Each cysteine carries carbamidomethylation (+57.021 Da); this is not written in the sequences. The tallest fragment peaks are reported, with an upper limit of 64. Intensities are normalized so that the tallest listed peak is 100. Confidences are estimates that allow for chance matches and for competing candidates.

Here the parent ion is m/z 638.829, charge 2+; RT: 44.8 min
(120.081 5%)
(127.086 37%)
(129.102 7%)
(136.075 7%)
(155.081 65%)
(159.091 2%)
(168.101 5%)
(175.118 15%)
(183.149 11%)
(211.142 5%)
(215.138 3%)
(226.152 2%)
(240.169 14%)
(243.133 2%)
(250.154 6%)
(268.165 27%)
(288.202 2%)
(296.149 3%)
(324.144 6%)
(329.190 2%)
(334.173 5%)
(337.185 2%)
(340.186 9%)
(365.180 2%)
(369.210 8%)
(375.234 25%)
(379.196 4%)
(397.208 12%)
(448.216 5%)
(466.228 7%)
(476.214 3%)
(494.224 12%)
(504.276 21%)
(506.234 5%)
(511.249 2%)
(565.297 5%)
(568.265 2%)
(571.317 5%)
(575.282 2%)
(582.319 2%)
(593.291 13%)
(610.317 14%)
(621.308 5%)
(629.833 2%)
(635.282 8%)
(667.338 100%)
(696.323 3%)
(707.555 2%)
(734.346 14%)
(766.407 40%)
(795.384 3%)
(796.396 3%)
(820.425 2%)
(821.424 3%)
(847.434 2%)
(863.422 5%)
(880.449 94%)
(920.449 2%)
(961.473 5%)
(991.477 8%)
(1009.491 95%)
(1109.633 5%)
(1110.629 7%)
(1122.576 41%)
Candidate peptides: {"GPLENVYESIR": "near certain, 99%"}
PTMs: none
Chemical formula: C56H89N15O19
Monoisotopic mass: 1275.6459 Da
Cleavages seen: 9 of 10
Neutral mass: 1275.643 Da
Order not shown by the fragments: G1-P2
Labelled peaks:
127.086  a2
136.075  immonium Y
155.081  b2
175.118  y1
183.149  int. PL-CO
211.142  int. PL
215.138  int. LE-CO
240.169  a3
243.133  int. LE
250.154  b3-H2O
268.165  b3
288.202  y2
334.173  y5²⁺
340.186  int. PLE
369.210  a4
375.234  y3
379.196  b4-H2O
397.208  b4
494.224  b5-NH3
504.276  y4
511.249  b5
582.319  a6
593.291  b6-NH3
610.317  b6
667.338  y5
766.407  y6
863.422  y7-NH3
880.449  y7
991.477  y8-H2O
1009.491  y8
1122.576  y9

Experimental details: Sample from Homo sapiens. Ions fragmented via HCD.